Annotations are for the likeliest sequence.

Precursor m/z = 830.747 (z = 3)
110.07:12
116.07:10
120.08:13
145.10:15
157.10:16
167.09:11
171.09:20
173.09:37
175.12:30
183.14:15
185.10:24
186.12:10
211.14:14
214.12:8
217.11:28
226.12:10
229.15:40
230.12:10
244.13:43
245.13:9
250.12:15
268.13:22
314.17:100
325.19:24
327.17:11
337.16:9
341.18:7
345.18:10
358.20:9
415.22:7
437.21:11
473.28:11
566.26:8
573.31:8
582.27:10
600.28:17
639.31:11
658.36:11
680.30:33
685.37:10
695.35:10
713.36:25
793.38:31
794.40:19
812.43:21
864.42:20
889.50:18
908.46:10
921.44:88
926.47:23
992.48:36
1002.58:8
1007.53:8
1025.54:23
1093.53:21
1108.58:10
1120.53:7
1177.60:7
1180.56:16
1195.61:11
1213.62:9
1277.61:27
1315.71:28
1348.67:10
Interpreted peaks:
175.12 → y1 +R
437.21 → y3 +FD
566.26 → y4 +E
680.30 → y5 +N
793.38 → y6 +I
864.42 → y7 +A
921.44 → y8 +G
992.48 → y9 +A
1093.53 → y10 +T
1180.56 → y11 +S
1277.61 → y12 +P
639.31 → y12++
600.28 → b5
713.36 → b6 +I
812.43 → b7 +V
926.47 → b8 +N
1025.54 → b9 +V
1213.62 → b11 +TS
582.27 → b5-H2O
695.35 → b6-H2O
908.46 → b8-H2O
1007.53 → b9-H2O
1108.58 → b10-H2O
1195.61 → b11-H2O
685.37 → a6
145.10 → internal-TA-CO
173.09 → internal-TA
214.12 → internal-VN
110.07 → imm(H)
120.08 → imm(F)
Possible peptides:
  EGIYHIVNVTSPSTAGAINEFDR | high, 99%
Calculated mass: 2489.2187 Da; Explained intensity: 50%; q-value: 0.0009; Protein match: Small ribosomal subunit protein bS6 (rpsF, Q839Z0); Residues: 60-82; Order not fixed by the main ion series: E1-H5, T10-S11, F21-D22

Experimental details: The proteins had been digested by trypsin. The instrument used was Q Exactive HF.